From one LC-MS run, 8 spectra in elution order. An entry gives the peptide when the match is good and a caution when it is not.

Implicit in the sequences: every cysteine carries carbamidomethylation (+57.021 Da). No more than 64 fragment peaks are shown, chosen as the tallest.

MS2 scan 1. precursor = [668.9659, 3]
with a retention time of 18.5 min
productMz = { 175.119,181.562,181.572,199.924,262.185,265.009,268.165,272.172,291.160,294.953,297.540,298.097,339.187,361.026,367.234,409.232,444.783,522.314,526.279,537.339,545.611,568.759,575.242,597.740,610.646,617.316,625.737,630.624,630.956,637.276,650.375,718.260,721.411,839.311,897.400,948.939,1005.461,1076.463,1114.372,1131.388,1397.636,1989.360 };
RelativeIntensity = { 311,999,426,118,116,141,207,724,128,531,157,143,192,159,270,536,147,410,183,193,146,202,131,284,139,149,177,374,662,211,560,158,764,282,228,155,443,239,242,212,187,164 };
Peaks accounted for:
y1: 175.12
y2: 272.17
y3: 409.23
y4: 522.31
y5: 650.38
y6: 721.41
y8 2+: 526.28
y11: 1397.64
y16 3+: 630.62
b8: 839.31
b10: 1114.37
y16 3+ M+1: 630.96
What it could be:
1. DPGNSHCADCK[+42.0106]AQLHPR, 99%
Modifications: acetylation on K11
Elemental formula: C80H125N29O28S2
Monoisotopic mass: 2003.8690 Da
Observed mass: 2003.876 Da
Order taken from the database: P2-H6, C7-A8

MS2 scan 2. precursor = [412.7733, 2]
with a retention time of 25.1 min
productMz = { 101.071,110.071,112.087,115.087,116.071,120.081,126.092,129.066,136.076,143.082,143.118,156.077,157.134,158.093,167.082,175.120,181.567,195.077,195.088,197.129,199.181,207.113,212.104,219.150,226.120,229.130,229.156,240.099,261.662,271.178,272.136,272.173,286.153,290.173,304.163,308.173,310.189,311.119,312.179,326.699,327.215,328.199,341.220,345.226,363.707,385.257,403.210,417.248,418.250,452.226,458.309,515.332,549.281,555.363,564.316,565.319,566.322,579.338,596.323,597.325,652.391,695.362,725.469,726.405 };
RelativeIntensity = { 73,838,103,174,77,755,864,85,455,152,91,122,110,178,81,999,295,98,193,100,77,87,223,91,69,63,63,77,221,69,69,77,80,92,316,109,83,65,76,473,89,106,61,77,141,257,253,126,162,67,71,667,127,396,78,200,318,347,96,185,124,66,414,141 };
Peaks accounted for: none made
What it could be: unidentified
Observed mass: 823.532 Da

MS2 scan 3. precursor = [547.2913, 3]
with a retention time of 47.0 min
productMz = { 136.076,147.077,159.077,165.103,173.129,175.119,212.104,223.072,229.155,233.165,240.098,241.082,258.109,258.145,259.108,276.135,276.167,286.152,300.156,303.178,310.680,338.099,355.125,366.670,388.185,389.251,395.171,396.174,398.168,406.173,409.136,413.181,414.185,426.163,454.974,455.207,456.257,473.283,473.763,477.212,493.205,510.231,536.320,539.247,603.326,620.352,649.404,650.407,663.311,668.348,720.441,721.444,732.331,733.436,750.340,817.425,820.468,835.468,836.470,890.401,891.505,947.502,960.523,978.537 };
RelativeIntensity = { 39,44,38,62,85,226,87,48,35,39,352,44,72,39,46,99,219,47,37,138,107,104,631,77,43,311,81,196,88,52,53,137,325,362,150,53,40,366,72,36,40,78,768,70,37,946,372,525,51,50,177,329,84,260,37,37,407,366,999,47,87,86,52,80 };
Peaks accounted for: none made
What it could be: no reliable match
Observed mass: 1638.852 Da
Seems to contain ions of: EQDALFITR, charge 2, m/z 546.79; its peaks: y1 175.12, b2 258.11, y2 276.17, y3 389.25, y4 536.32, y5 649.40, y6 720.44, y7 835.47

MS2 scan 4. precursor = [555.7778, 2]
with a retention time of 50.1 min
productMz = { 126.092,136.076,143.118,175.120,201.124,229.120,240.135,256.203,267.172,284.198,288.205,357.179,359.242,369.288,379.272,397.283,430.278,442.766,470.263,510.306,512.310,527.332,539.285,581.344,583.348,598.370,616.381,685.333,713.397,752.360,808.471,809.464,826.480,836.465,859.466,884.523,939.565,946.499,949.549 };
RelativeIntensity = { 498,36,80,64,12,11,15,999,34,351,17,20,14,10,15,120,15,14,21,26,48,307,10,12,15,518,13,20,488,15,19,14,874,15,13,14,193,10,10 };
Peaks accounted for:
y1: 175.12
y6: 752.36
What it could be:
1. ASSLDDFISR, 30%
2. other, 70%
Observed mass: 1109.541 Da

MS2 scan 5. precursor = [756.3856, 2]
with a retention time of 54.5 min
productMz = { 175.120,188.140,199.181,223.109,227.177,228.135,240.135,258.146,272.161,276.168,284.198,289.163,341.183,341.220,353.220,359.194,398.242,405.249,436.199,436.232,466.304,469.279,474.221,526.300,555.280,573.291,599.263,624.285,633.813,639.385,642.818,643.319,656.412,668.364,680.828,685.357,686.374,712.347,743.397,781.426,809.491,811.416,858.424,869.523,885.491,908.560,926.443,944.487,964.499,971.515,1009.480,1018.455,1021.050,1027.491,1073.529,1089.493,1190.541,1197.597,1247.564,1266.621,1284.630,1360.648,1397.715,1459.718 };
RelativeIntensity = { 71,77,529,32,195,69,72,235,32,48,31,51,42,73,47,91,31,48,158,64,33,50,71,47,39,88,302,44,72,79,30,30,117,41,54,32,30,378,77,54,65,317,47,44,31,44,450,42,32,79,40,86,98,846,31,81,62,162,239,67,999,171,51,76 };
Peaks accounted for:
y1: 175.12
y7: 781.43
y8: 944.49
y9: 1073.53
y11: 1284.63
y11 2+: 642.82
b2: 228.14
y11-H2O 2+: 633.81
y11 2+ M+1: 643.32
What it could be:
1. LNPNEYFSVTTAR, 40%
2. other, 60%
Observed mass: 1510.757 Da

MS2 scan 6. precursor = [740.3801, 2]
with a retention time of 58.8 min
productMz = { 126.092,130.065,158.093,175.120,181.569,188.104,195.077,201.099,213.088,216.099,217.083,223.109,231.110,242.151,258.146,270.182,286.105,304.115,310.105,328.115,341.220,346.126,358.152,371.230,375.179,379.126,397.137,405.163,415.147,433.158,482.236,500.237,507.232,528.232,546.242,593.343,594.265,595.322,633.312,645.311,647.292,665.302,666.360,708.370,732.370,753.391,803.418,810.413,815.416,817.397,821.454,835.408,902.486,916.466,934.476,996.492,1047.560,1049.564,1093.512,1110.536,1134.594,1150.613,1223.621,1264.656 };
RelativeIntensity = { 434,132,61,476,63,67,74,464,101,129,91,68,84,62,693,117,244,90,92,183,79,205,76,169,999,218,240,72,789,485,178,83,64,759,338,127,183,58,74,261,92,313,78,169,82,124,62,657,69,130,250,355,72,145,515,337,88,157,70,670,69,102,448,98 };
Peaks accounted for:
y1: 175.12
y4: 593.34
y5: 708.37
y6: 821.45
y8: 1049.56
y9: 1150.61
y10: 1264.66
b2: 216.10
y1-NH3: 158.09
a2: 188.10
K(ac)-NH3 immonium: 126.09
What it could be:
1. NTNTDIIDTFK[+42.0106]R, 90%
Modifications: acetylation on K11
Elemental formula: C63H102N18O23
Monoisotopic mass: 1478.7365 Da
Observed mass: 1478.746 Da
Order taken from the database: N1-T2, D5-I6, T9-K11

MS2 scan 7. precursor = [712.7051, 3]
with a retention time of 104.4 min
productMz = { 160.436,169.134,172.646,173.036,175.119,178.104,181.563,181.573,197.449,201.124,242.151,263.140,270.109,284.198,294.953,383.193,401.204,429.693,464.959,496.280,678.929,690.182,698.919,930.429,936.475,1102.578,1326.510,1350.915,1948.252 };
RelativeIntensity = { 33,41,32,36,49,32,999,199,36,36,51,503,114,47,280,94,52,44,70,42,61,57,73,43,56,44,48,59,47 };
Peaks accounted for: none made
What it could be: no peptide assigned
Observed mass: 2135.093 Da

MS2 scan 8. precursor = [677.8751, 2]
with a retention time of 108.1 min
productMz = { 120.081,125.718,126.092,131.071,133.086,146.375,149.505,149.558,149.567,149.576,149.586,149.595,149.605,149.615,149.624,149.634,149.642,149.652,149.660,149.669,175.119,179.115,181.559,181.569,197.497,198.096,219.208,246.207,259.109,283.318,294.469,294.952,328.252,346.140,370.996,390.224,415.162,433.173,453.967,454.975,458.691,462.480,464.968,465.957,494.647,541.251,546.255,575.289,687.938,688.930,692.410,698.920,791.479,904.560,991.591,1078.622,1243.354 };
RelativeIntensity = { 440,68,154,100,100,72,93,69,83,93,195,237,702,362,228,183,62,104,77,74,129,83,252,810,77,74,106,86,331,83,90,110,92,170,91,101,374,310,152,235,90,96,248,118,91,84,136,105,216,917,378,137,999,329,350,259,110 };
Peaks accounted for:
y1: 175.12
y5: 692.41
y6: 791.48
y7: 904.56
y8: 991.59
y9: 1078.62
b2-H2O: 259.11
b3-H2O: 346.14
b4-H2O: 433.17
b5-H2O: 546.26
F immonium: 120.08
K(ac)-NH3 immonium: 126.09
What it could be:
1. [+42.0106]-SFSSIVSK[+42.0106]FLR, 98%
Modifications: acetylation on the N-terminus and acetylation on K8
Elemental formula: C63H99N15O18
Monoisotopic mass: 1353.7293 Da
Observed mass: 1353.736 Da
Order taken from the database: S1-F2, S7-L10

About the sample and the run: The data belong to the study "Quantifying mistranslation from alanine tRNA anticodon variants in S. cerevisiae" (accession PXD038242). The sample comes from Saccharomyces cerevisiae. The sample: material: cells; medium: medium lacking leucine and uracil. The peptides result from digestion with trypsin. Tandem mass spectra were obtained on Orbitrap Eclipse by means of HCD fragmentation.